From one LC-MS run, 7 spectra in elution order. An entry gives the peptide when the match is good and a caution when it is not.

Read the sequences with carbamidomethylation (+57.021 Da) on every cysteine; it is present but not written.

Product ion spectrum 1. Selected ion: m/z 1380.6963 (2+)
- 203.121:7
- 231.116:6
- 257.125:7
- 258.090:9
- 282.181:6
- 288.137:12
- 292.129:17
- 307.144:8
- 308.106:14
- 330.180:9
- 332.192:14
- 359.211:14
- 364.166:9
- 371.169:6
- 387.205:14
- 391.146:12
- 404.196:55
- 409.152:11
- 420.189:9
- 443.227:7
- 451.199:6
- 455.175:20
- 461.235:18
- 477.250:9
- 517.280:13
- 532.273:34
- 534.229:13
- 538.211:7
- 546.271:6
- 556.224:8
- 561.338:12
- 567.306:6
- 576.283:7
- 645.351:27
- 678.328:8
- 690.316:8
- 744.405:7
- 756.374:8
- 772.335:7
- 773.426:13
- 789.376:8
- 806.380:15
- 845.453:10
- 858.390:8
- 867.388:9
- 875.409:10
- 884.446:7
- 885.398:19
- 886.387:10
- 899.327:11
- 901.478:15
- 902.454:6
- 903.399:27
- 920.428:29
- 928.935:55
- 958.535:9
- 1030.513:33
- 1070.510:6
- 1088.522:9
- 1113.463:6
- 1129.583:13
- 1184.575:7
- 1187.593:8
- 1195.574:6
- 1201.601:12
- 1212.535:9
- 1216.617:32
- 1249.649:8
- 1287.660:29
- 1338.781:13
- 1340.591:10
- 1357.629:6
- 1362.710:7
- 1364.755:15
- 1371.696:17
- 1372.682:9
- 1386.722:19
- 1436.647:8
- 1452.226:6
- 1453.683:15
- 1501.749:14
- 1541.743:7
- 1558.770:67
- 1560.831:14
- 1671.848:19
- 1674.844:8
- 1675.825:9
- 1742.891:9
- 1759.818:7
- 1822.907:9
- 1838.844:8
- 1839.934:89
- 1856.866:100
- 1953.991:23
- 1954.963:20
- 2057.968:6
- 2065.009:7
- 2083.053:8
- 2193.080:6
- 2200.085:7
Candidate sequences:
  MVGVYQQNPALGDVASVEQQLAENAK via the M+1 peak | 0.99
Protein's organism: Nematostella vectensis | Residues whose order the peaks leave open: M1-V2, Y5-Q6, N24-K26
Annotated peaks: y3 = 332.192 | y4 = 461.235 | y5 = 532.273 | y6 = 645.351 | y8 = 901.478 | y9 = 1030.513 | y10 = 1129.583 | y11 = 1216.617 | y12 = 1287.660 | y13 = 1386.722 | y14 = 1501.749 | y15 = 1558.770 | y16 = 1671.848 | y17 = 1742.891 | y18 = 1839.934 | y19 = 1953.991 | b2 = 231.116 | b3 = 288.137 | b4 = 387.205 | b6 = 678.328 | b7 = 806.380 | b8 = 920.428 | b10 = 1088.522 | b11 = 1201.601 | y4-H2O = 443.227 | y8-NH3 = 884.446 | y15-NH3 = 1541.743 | y18-NH3 = 1822.907 | y20-NH3 = 2065.009 | y21-NH3 = 2193.080 | b8-NH3 = 903.399 | b10-H2O = 1070.510 | b11-NH3 = 1184.575 | a2 = 203.121 | a4 = 359.211 | internal QQ = 257.125 | internal PAL = 282.181 | internal YQ = 292.129 | internal QQN = 371.169 | internal YQQ = 420.189 | internal YQQN = 534.229

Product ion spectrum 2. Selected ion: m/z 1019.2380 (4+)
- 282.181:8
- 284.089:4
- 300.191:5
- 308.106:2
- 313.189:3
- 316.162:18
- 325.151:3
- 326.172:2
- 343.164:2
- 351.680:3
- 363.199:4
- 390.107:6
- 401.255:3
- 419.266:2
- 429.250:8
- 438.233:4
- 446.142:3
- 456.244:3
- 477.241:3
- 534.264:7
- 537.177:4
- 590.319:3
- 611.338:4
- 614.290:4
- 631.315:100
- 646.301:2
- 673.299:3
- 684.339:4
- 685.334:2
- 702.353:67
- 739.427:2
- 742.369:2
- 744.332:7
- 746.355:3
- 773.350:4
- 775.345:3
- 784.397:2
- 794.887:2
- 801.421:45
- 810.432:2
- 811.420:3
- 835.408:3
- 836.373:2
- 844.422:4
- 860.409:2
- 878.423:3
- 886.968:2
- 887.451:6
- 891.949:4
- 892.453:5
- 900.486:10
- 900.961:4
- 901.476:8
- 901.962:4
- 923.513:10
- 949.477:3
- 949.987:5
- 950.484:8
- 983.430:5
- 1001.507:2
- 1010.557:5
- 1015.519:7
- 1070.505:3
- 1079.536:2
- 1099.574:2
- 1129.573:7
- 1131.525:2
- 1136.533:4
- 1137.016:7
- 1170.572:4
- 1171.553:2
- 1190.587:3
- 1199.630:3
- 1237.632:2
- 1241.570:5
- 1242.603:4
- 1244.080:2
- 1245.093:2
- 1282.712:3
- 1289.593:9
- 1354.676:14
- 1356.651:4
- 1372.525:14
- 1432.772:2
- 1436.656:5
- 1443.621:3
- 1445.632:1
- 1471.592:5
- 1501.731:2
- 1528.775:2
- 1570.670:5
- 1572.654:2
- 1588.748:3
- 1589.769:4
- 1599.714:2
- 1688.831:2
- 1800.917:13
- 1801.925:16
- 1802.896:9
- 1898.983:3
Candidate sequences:
  VLSFPSCSPSKPDLTALPGTSLGCYFCNDVVAPGNSTR via the M+2 peak | 0.90
Protein's organism: Nematostella vectensis | Residues whose order the peaks leave open: V1-S3, F4-K11, P12-A16, P18-C24, C27-N28, S36-R38
Annotated peaks: y3 = 363.199 | y4 = 477.241 | y5 = 534.264 | y6 = 631.315 | y6++ = 316.162 | y7 = 702.353 | y7++ = 351.680 | y8 = 801.421 | y9 = 900.486 | y10 = 1015.519 | y12 = 1289.593 | y13 = 1436.656 | y14 = 1599.714 | b3 = 300.191 | b11 = 1190.587 | b16++ = 844.422 | b17 = 1800.917 | b17++ = 900.961 | y6-NH3 = 614.290 | y7-H2O = 684.339 | y7-NH3++ = 343.164 | y8-NH3 = 784.397 | y30-H2O++ = 1588.748 | b3-H2O = 282.181 | b4-H2O = 429.250 | b16-H2O++ = 835.408 | b17-H2O++ = 891.949 | b17-NH3++ = 892.453 | internal FC = 308.106 | internal PSK = 313.189 | internal PDL = 326.172 | internal CND = 390.107 | internal PGTSL = 456.244 | internal FCND = 537.177 | internal PDLTAL = 611.338 | b17 iso1 = 1801.925

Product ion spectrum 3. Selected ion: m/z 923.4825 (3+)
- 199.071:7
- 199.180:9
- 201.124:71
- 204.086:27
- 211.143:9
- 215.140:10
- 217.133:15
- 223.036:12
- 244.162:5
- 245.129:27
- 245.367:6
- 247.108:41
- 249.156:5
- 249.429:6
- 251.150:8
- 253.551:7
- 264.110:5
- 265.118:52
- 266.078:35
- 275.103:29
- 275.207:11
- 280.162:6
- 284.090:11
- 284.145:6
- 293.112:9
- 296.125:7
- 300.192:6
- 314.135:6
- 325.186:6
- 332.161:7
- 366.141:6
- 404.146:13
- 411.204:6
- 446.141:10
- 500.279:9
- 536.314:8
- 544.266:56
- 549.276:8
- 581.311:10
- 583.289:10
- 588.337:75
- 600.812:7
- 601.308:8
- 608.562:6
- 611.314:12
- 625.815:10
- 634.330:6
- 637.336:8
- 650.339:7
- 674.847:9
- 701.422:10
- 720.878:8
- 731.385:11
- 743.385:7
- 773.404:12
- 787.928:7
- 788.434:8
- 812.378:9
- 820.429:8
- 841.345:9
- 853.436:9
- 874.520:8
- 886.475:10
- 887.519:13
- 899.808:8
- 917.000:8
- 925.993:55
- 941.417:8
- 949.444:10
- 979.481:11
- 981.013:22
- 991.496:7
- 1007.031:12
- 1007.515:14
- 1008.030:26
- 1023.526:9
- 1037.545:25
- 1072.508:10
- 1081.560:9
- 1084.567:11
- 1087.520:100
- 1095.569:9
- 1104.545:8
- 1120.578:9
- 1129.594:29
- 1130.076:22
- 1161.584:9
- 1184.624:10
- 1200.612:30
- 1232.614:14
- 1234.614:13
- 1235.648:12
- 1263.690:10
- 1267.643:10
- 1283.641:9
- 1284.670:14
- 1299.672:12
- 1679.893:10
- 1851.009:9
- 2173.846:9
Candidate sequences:
  SLVDYDLGGPLHSLVIPGEMHFLEK via the M+2 peak | 0.90
Protein's organism: Nematostella vectensis | Residues whose order the peaks leave open: S1-L2, D4-D6, G8-H12, S13-L14, P17-H21, F22-K25
Annotated peaks: y4 = 536.314 | y9 = 1087.520 | y9++ = 544.266 | y10 = 1200.612 | y10++ = 600.812 | y11 = 1299.672 | y11++ = 650.339 | y18++ = 981.013 | y19++ = 1037.545 | y23++ = 1283.641 | b2 = 201.124 | b3 = 300.192 | b12 = 1267.643 | b12++ = 634.330 | b16 = 1679.893 | internal LGGP = 325.186 | y10++ iso1 = 601.308

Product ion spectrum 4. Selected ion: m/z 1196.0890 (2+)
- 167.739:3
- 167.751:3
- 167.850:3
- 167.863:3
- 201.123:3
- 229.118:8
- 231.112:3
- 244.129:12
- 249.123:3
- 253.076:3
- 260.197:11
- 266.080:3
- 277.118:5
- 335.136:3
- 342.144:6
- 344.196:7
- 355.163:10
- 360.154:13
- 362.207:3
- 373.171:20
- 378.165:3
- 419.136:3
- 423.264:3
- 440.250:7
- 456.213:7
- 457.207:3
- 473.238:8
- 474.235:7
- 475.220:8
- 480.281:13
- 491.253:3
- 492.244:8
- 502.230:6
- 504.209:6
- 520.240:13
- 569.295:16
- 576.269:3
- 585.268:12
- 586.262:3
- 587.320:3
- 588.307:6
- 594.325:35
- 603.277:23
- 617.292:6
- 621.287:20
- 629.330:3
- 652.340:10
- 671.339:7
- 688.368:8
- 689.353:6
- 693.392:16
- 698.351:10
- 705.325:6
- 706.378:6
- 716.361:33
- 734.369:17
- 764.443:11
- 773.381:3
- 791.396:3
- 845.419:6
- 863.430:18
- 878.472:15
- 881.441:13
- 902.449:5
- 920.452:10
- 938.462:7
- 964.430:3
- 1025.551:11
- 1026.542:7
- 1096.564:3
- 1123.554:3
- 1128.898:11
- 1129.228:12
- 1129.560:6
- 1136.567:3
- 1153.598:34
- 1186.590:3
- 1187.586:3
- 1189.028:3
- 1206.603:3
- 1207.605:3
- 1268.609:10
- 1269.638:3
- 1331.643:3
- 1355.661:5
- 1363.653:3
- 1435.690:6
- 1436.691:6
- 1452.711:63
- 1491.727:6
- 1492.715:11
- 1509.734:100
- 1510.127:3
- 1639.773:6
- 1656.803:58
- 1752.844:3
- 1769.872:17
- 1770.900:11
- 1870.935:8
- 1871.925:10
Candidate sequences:
  SGVEFTLFGPSDGAFNAVNGYIK via the M+1 peak | 0.99
Protein's organism: Nematostella vectensis | Residues whose order the peaks leave open: S1-G2, S11-D12, G13-A14, N16-A17, I22-K23
Annotated peaks: y2 = 260.197 | y3 = 423.264 | y4 = 480.281 | y5 = 594.325 | y6 = 693.392 | y8 = 878.472 | y9 = 1025.551 | y11 = 1153.598 | y13 = 1355.661 | y14 = 1452.711 | y15 = 1509.734 | y16 = 1656.803 | y17 = 1769.872 | y18 = 1870.935 | y21++ = 1123.554 | b3 = 244.129 | b4 = 373.171 | b5 = 520.240 | b6 = 621.287 | b7 = 734.369 | b8 = 881.441 | b9 = 938.462 | y11-NH3 = 1136.567 | y14-NH3 = 1435.690 | y15-H2O = 1491.727 | y15-NH3 = 1492.715 | y16-NH3 = 1639.773 | y17-NH3 = 1752.844 | b4-H2O = 355.163 | b5-H2O = 502.230 | b6-H2O = 603.277 | b7-H2O = 716.361 | b8-H2O = 863.430 | b9-H2O = 920.452 | a5 = 492.244 | a7 = 706.378 | prec-H2O++ = 1186.590 | internal VE-CO = 201.123 | internal VE = 229.118 | internal FT-H2O = 231.112 | internal FT = 249.123 | internal EF = 277.118 | internal NGY = 335.136 | internal FTL-H2O = 344.196 | internal EFT-H2O = 360.154 | internal FTL = 362.207 | internal EFT = 378.165 | internal EFTL = 491.253 | y14-NH3 iso1 = 1436.691 | y18 iso1 = 1871.925

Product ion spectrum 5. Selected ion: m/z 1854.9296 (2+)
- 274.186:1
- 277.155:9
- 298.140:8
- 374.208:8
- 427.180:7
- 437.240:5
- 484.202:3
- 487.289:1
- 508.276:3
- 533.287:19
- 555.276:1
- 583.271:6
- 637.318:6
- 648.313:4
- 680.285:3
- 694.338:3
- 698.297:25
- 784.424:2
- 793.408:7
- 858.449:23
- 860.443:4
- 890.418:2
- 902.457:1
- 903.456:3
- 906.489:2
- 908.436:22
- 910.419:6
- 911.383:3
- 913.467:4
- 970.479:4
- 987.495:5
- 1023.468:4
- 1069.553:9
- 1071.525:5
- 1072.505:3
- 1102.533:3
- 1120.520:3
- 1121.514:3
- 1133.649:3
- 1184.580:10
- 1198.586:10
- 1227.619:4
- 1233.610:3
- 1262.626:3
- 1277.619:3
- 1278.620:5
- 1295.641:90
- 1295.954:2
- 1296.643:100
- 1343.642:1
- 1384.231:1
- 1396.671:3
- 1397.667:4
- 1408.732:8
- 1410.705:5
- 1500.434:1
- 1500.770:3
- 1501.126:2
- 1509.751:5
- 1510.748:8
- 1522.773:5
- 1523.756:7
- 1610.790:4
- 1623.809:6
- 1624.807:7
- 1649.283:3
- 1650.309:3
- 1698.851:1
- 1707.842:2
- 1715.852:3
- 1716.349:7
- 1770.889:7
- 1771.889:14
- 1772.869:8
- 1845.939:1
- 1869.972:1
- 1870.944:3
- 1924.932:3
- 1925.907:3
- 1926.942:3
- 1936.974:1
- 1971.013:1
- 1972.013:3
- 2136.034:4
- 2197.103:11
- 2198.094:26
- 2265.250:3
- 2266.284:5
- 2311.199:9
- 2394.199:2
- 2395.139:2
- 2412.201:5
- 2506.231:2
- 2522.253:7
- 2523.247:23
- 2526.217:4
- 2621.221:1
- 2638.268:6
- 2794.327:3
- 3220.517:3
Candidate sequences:
  IYPLPEAEGVDPDLPETVFTN[+0.9840]LPPNEPIDCVVR via the M+2 peak | 0.90
Protein's organism: Nematostella vectensis | Residues whose order the peaks leave open: I1-Y2, P5-A7, P12-D13, P15-E16, P24-N25, P27-I28, C30-V31, V32-R33
Annotated peaks: y2 = 274.186 | y4 = 533.287 | y5 = 648.313 | y7 = 858.449 | y8 = 987.495 | y10 = 1198.586 | y11 = 1295.641 | y12 = 1408.732 | y13 = 1523.756 | y14 = 1624.807 | y15 = 1771.889 | y16 = 1870.944 | y17 = 1972.013 | y19 = 2198.094 | y20 = 2311.199 | y22 = 2523.247 | y23 = 2638.268 | y25 = 2794.327 | y25++ = 1397.667 | y29 = 3220.517 | y29++ = 1610.790 | y31++ = 1715.852 | b2 = 277.155 | b3 = 374.208 | b4 = 487.289 | b7 = 784.424 | b8 = 913.467 | b9 = 970.479 | b10 = 1069.553 | b11 = 1184.580 | b13 = 1396.671 | b14 = 1509.751 | b22 = 2412.201 | y11-H2O = 1277.619 | y11-NH3 = 1278.620 | y22-NH3 = 2506.231 | y23-NH3 = 2621.221 | b22-H2O = 2394.199 | b22-NH3 = 2395.139 | internal PEA = 298.140 | internal PEAE = 427.180 | internal PLPE = 437.240 | internal PEAEG = 484.202 | internal PLPEA = 508.276 | internal PEAEGV = 583.271 | internal PLPEAE = 637.318 | y11 iso1 = 1296.643 | b14 iso1 = 1510.748 | y31++ iso1 = 1716.349

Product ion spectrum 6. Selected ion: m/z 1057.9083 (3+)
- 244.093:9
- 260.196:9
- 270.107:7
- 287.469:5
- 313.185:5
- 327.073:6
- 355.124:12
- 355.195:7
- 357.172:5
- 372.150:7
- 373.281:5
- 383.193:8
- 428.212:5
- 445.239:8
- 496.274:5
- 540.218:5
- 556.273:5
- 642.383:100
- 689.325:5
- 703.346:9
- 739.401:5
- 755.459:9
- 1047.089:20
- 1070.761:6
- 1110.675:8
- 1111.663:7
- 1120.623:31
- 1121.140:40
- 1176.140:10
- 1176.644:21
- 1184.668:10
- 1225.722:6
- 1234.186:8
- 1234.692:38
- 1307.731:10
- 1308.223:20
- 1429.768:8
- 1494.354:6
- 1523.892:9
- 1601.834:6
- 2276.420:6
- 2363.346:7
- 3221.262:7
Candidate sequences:
  ALQDQFVQFGGVLQDGEKVLEIIPGDIIK via the M+2 peak | 0.70
  ALQDQFVQ[+0.9840]FGGVLQDGEKVLEIIPGDIIK via the M+1 peak | 0.20
Deamidation and a 13C precursor both add about 1 Da.
Protein's organism: Nematostella vectensis
Annotated peaks (first sequence): y2 = 260.196 | y3 = 373.281 | y6 = 642.383 | y7 = 755.459 | y10 = 1110.675 | y14 = 1523.892 | y20++ = 1047.089 | y21++ = 1120.623 | y22++ = 1184.668 | y23++ = 1234.186 | y24++ = 1307.731 | b3 = 313.185 | b4 = 428.212 | b5 = 556.273 | b6 = 703.346 | y22-NH3++ = 1176.140 | internal QD = 244.093 | internal PGD = 270.107 | internal QDQ = 372.150 | internal IPGD = 383.193 | internal PGDII = 496.274 | y22-NH3++ iso1 = 1176.644 | y23++ iso1 = 1234.692 | y24++ iso1 = 1308.223

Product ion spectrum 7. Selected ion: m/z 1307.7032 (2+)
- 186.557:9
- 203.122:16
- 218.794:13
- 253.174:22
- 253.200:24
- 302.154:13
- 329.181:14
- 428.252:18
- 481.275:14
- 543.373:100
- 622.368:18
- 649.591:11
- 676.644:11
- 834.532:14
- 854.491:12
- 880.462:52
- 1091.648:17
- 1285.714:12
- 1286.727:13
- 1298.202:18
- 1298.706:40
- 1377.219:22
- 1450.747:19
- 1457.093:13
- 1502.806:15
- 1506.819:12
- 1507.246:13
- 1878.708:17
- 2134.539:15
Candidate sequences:
  GSALVILAEGAEEMEAVITADVLRR via the M+1 peak | 0.60
Annotated peaks: y4 = 543.373 | y13 = 1502.806 | y16++ = 880.462 | b4 = 329.181 | b5 = 428.252 | b9 = 854.491 | prec-H2O++ = 1298.202 | prec-NH3++ = 1298.706

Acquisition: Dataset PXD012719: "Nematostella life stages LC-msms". organism=Nematostella vectensis. Proteins were proteolysed with trypsin. Spectra from Q Exactive, fragmentation method HCD.